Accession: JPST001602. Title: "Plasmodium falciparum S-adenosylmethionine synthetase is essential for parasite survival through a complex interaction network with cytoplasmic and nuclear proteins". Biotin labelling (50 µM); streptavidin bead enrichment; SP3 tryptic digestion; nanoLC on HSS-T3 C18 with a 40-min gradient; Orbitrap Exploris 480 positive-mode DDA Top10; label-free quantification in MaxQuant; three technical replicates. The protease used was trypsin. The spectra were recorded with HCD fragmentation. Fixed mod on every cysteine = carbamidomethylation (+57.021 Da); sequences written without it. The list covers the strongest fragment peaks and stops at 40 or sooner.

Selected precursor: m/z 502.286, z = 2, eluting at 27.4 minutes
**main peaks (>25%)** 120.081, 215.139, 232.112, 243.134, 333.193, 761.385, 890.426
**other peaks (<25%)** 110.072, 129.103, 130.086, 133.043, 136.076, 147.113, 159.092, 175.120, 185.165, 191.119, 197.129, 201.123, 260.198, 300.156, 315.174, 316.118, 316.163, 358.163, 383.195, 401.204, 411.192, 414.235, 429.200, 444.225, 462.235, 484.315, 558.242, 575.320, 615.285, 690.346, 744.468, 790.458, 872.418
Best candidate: CVSINVLAK
Conf.: more likely than not
Other contenders: VNSIEKWK - less likely
More than one peptide fits the precursor and some of the fragments.
Neutral mass: 1002.557 Da
Assignments for the first candidate:
a2	232.112
y1	147.113
y1-H2O	129.103
y7	744.468
y1-NH3	130.086
a1	133.043
y2-NH3	201.123